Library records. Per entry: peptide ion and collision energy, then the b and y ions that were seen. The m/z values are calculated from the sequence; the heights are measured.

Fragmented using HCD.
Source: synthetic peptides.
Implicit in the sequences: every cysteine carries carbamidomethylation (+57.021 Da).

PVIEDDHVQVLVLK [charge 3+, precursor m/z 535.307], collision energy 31
147.1128,94 [y1] 197.1284,43 [b2] 260.1969,25 [y2]
310.2125,9 [b3] 403.6876,8 [b7++] 517.2511,24 [b9++]
525.8190,20 [y9++] 566.7853,26 [b10++] 623.3273,22 [b11++]
647.8537,40 [y11++] 699.4763,14 [y6] 704.3958,100 [y12++]
753.9299,56 [y13++]

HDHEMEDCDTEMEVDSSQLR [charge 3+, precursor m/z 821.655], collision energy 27
175.1190,9 [y1] 447.6560,4 [b7++] 503.2936,6 [y4]
519.1946,7 [b4] 585.1848,33 [b9++] 590.3256,30 [y5]
635.7086,28 [b10++] 700.2299,100 [b11++] 705.3526,78 [y6]
765.7501,35 [b12++] 779.2777,7 [b6] 804.4210,62 [y7]
830.2714,74 [b13++] 879.8057,19 [b14++] 894.3047,7 [b7]
933.4636,72 [y8] 937.3191,6 [b15++] 1064.5040,42 [y9]
1169.3623,15 [b9] 1193.5466,7 [y10]

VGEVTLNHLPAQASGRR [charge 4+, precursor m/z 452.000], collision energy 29
130.0854,24 [y3+++] 157.0972,36 [b2] 175.1190,59 [y1]
286.1397,32 [b3] 364.8722,8 [y10+++] 402.8865,18 [y11+++]
421.7332,88 [y8++] 440.5812,12 [y12+++] 474.2638,57 [y13+++]
478.2752,42 [y9++] 482.2665,8 [b9++] 507.2866,49 [y14+++]
544.2935,33 [b16+++] 546.8047,48 [y10++] 550.3008,27 [y15+++]
569.3079,64 [y16+++] 603.8262,100 [y11++] 630.3408,33 [b12++]
660.3682,50 [y12++] 710.8920,85 [y13++] 760.4262,28 [y14++]
842.4591,12 [y8]

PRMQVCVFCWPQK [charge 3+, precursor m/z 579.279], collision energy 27
147.1128,32 [y1] 257.1338,14 [b4++] 306.6679,13 [b5++]
372.2242,70 [y3] 386.6833,63 [b6++] 433.2049,21 [y6++]
436.2175,14 [b7++] 513.2602,35 [b4] 558.3035,35 [y4]
612.3286,50 [b5] 718.3341,62 [y5] 772.3593,50 [b6]
865.4025,100 [y6] 871.4277,38 [b7] 964.4709,54 [y7]
1124.5016,22 [y8]

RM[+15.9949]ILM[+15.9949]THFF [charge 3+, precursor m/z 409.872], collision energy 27
152.5755,4 [b2++] 166.0863,41 [y1] 265.6596,3 [b4++]
304.1438,34 [b2] 313.1547,3 [y2] 417.2278,100 [b3]
450.2136,13 [y3] 530.3119,15 [b4] 551.2612,9 [y4]
698.2966,34 [y5] 811.3807,5 [y6]

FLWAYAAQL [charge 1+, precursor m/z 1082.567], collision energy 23
260.1605,6 [y2] 261.1598,1 [b2] 331.1976,4 [y3]
402.2347,3 [y4] 447.2391,10 [b3] 518.2762,33 [b4]
565.2980,26 [y5] 636.3351,19 [y6] 681.3395,49 [b5]
752.3766,96 [b6] 822.4145,16 [y7] 823.4138,100 [b7]
951.4723,64 [b8]

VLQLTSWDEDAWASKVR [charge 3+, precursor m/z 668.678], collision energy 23
175.1190,1 [y1] 213.1598,35 [b2] 274.1874,1 [y2]
341.2183,41 [b3] 373.7190,1 [y6++] 409.2376,1 [y7++]
454.3024,10 [b4] 489.3144,2 [y4] 531.2723,2 [y9++]
555.3501,5 [b5] 560.3515,4 [y5] 588.7858,11 [y10++]
642.3821,1 [b6] 681.8255,18 [y11++] 725.3415,45 [y12++]
746.4308,2 [y6] 775.8654,78 [y13++] 817.4679,3 [y7]
832.4073,88 [y14++] 896.4366,100 [y15++] 932.4948,1 [y8]
952.9787,10 [y16++] 1061.5375,2 [y9] 1176.5643,1 [y10]